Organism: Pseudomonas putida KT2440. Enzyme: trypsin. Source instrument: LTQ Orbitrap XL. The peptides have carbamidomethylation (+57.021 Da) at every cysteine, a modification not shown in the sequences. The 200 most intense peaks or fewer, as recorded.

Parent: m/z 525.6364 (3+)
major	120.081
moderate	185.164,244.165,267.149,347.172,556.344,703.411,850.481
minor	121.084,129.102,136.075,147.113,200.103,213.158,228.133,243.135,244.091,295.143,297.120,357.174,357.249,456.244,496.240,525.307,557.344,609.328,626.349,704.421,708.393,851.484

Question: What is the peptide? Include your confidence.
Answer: VLENLGVFFAQLPK
Probability correct: 99%

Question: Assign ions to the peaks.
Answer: y1 147.113, y2 244.165, y3 357.249, y5 556.344, y6 703.411, y7 850.481, b2 213.158, b4 456.244, b6 626.349, y1-H2O 129.102, b6-NH3 609.328, b7-NH3 708.393, a2 185.164, internal AQ 200.103, internal NL 228.133, internal LE 243.135, internal EN 244.091, internal FF-CO 267.149, internal FF 295.143, internal FAQ 347.172, internal LEN 357.174, imm F 120.081, imm F 13C 121.084, y5 13C 557.344, y7 13C 851.484